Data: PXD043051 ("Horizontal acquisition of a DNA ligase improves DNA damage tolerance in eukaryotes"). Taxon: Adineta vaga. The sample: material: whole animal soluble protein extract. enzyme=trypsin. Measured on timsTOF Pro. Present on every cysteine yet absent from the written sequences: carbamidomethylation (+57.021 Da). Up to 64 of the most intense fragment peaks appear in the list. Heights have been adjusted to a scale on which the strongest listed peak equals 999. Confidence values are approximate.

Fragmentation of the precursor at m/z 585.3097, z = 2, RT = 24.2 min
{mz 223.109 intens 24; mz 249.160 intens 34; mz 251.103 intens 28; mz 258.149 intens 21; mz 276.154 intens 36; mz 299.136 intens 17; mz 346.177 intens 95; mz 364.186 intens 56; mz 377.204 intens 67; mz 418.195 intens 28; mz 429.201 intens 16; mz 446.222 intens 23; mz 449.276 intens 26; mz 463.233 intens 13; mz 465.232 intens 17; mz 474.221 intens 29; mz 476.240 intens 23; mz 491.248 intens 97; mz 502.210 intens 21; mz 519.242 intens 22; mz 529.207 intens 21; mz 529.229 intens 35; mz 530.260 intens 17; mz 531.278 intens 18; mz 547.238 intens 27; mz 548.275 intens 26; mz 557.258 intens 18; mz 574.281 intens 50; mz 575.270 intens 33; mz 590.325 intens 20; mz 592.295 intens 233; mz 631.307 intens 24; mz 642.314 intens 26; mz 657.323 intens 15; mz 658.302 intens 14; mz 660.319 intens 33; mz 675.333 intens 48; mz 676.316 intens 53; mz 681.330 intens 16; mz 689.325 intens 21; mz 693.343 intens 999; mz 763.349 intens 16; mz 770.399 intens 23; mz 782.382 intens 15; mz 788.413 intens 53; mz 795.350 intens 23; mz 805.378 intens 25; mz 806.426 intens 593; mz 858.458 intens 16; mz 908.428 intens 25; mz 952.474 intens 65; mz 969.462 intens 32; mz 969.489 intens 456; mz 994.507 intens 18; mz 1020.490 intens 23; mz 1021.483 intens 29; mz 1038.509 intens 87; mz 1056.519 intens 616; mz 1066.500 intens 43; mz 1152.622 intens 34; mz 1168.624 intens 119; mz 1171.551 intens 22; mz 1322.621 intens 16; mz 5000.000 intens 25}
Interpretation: ISYITTNTEK (very strong, 99%)
Molecular formula: C51H84N12O19
Theoretical neutral mass: 1168.5976 Da
Error: +6.2 ppm
Share of listed intensity explained: 77%
Cleavages seen: 8 of 9
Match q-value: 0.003
Measured neutral mass: 1168.605 Da
Order not shown by the fragments: E9-K10
Assigned peaks: 276.154 (y2) | 377.204 (y3) | 491.248 (y4) | 592.295 (y5) | 693.343 (y6) | 806.426 (y7) | 969.489 (y8) | 1056.519 (y9) | 364.186 (b3) | 474.221 (y4-NH3) | 574.281 (y5-H2O) | 575.270 (y5-NH3) | 675.333 (y6-H2O) | 676.316 (y6-NH3) | 788.413 (y7-H2O) | 476.240 (y8-H2O++) | 1038.509 (y9-H2O) | 346.177 (b3-H2O) | 223.109 (SY-CO internal) | 251.103 (SY internal) | 418.195 (TTNT internal) | 465.232 (SYIT internal)